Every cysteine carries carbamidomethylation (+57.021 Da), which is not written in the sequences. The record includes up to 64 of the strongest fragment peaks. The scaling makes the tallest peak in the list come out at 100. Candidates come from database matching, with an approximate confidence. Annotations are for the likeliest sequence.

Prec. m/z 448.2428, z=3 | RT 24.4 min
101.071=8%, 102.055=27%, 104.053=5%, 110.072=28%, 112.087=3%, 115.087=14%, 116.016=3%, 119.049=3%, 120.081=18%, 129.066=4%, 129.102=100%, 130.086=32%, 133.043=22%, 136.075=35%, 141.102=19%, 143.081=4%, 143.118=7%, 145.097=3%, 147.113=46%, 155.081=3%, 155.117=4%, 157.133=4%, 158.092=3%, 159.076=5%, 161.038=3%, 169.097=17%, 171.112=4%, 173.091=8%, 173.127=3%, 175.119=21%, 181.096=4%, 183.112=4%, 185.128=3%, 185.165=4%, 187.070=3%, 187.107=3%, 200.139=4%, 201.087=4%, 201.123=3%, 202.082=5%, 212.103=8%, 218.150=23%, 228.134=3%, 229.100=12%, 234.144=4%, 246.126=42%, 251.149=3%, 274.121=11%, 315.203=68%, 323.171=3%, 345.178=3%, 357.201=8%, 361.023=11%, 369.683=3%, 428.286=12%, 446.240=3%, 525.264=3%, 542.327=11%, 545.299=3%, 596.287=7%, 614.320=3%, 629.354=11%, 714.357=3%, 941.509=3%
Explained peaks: 147.113 [y1 +K] | 218.150 [y2 +A] | 315.203 [y3 +P] | 428.286 [y4 +L] | 542.327 [y5 +N] | 629.354 [y6 +S] | 941.509 [y9 +PNT] | 274.121 [b2 +CI] | 714.357 [b6] | 129.102 [y1-H2O] | 130.086 [y1-NH3] | 200.139 [y2-H2O] | 201.123 [y2-NH3] | 357.201 [y7-NH3(2+)] | 596.287 [b5-NH3] | 133.043 [a1] | 246.126 [a2] | 141.102 [int. PA-CO] | 169.097 [int. PA] | 202.082 [int. SN] | 212.103 [int. PN] | 228.134 [int. NL]
Peptide candidates:
- CIKPNTSNLPAK | 99%
Molecular formula: C57H99N17O18S
Mass error: -0.7 ppm
Matched intensity: 61%
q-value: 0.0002
Source protein: Myosin motor domain-containing protein (PANT1444_LOCUS10957, A0A7S0HPW0)
Position in protein: 56-67
Protein's organism: Phaeocystis antarctica
Observed mass: 1341.707 Da
Order taken from the database: C1-I2, P4-T6

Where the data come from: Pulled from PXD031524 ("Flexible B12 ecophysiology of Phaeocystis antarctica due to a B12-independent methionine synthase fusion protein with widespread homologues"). Sample origin: Phaeocystis antarctica. Proteins were cut into peptides with trypsin. Spectrometer: Q Exactive.